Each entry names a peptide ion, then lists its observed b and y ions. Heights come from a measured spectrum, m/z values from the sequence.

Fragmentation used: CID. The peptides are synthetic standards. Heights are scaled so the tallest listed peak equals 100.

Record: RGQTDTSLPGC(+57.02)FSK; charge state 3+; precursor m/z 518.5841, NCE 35
147.11		1 [y1]
191.11		1 [y3^2]
214.13		1 [b2]
234.14		1 [y2]
271.13		1 [y4^2]
330.16		2 [b6^2]
342.19		1 [b3]
348.16		59 [y6^2]
373.68		3 [b7^2]
381.21		1 [y3]
404.70		5 [y7^2]
430.22		23 [b8^2]
443.24		1 [b4]
448.22		2 [y8^2]
478.74		2 [b9^2]
498.74		2 [y9^2]
541.24		1 [y4]
556.26		1 [y10^2]
558.26		1 [b5]
598.27		3 [y5]
606.78		1 [y11^2]
659.31		2 [b6]
660.80		1 [b12^2]
695.32		100 [y6]
699.32		1 [y13^2]
704.32		2 [b13^2]
746.34		12 [b7]
808.40		2 [y7]
859.43		18 [b8]
895.43		1 [y8]
996.48		1 [y9]
1013.50		1 [b10]
1111.51		1 [y10]

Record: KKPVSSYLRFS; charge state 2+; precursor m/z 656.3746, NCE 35
253.12		1 [y2]
257.20		7 [b2]
314.19		1 [b6^2]
343.19		1 [y5^2]
354.25		1 [b3]
409.22		2 [y3]
430.22		1 [y7^2]
453.32		2 [b4]
522.30		3 [y4]
528.28		16 [y9^2]
530.32		4 [b9^2]
540.35		3 [b5]
592.33		61 [y10^2]
603.85		16 [b10^2]
627.38		3 [b6]
685.37		6 [y5]
772.40		4 [y6]
790.45		1 [b7]
859.43		12 [y7]
903.53		1 [b8]
958.50		3 [y8]
1055.55		100 [y9]
1059.63		1 [b9]
1183.65		3 [y10]
1206.70		1 [b10]

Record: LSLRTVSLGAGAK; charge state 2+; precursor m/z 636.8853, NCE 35
201.12		5 [b2]
218.15		9 [y2]
275.17		26 [y3]
302.18		1 [y7^2]
314.21		2 [b3]
346.21		13 [y4]
379.23		1 [b7^2]
402.23		4 [y9^2]
403.23		37 [y5]
435.77		3 [b8^2]
464.28		5 [b9^2]
470.31		18 [b4]
480.29		6 [y10^2]
499.80		6 [b10^2]
516.31		19 [y6]
528.31		21 [b11^2]
536.83		24 [y11^2]
563.83		9 [b12^2]
571.36		16 [b5]
580.34		22 [y12^2]
603.35		39 [y7]
670.42		29 [b6]
702.41		17 [y8]
757.46		27 [b7]
803.46		34 [y9]
870.54		50 [b8]
927.56		33 [b9]
959.56		6 [y10]
998.60		57 [b10]
1055.62		59 [b11]
1072.65		6 [y11]
1126.66		100 [b12]
1159.68		3 [y12]

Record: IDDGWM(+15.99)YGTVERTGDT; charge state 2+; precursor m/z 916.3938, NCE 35
292.11		1 [y3]
344.15		2 [b3]
393.16		5 [y4]
401.17		1 [b4]
468.23		1 [y9^2]
549.26		28 [y5]
587.25		6 [b5]
623.27		1 [y11^2]
678.31		43 [y6]
716.31		11 [y12^2]
720.32		5 [b12^2]
734.28		16 [b6]
744.82		8 [y13^2]
770.84		8 [b13^2]
777.37		29 [y7]
799.35		7 [b14^2]
802.34		21 [y14^2]
856.86		100 [b15^2]
859.85		9 [y15^2]
878.42		15 [y8]
897.34		12 [b7]
935.44		52 [y9]
954.37		5 [b8]
1055.41		7 [b9]
1098.51		47 [y10]
1154.48		8 [b10]
1245.54		28 [y11]
1283.52		9 [b11]
1431.62		3 [y12]
1439.63		13 [b12]
1488.64		3 [y13]
1540.67		1 [b13]
1597.70		1 [b14]
1603.67		1 [y14]
1718.70		1 [y15]

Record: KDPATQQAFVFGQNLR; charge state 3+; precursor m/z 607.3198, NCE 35
175.12		1 [y1]
244.13		6 [b2]
257.14		4 [b5^2]
288.20		6 [y2]
294.17		3 [y5^2]
321.17		1 [b6^2]
341.18		1 [b3]
367.70		35 [y6^2]
385.20		12 [b7^2]
402.25		9 [y3]
412.22		6 [b4]
417.24		11 [y7^2]
420.71		19 [b8^2]
490.77		17 [y8^2]
494.25		32 [b9^2]
513.27		15 [b5]
526.29		16 [y9^2]
530.30		22 [y4]
543.78		80 [b10^2]
587.33		90 [y5]
590.32		21 [y10^2]
617.32		24 [b11^2]
641.33		9 [b6]
654.35		3 [y11^2]
709.86		7 [b13^2]
734.39		100 [y6]
740.39		6 [y13^2]
766.88		15 [b14^2]
769.38		7 [b7]
788.92		9 [y14^2]
823.42		25 [b15^2]
833.46		29 [y7]
840.42		11 [b8]
846.43		5 [y15^2]
980.53		12 [y8]
987.49		18 [b9]
1051.57		3 [y9]
1086.56		18 [b10]
1233.63		1 [b11]
1290.65		1 [b12]

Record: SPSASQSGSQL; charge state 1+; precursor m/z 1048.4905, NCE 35
343.16		5 [b4]
347.19		3 [y3]
404.21		3 [y4]
430.19		4 [b5]
491.25		11 [y5]
558.25		38 [b6]
619.30		17 [y6]
645.28		22 [b7]
702.31		16 [b8]
706.34		35 [y7]
777.37		24 [y8]
789.34		21 [b9]
864.41		27 [y9]
917.40		100 [b10]
961.46		16 [y10]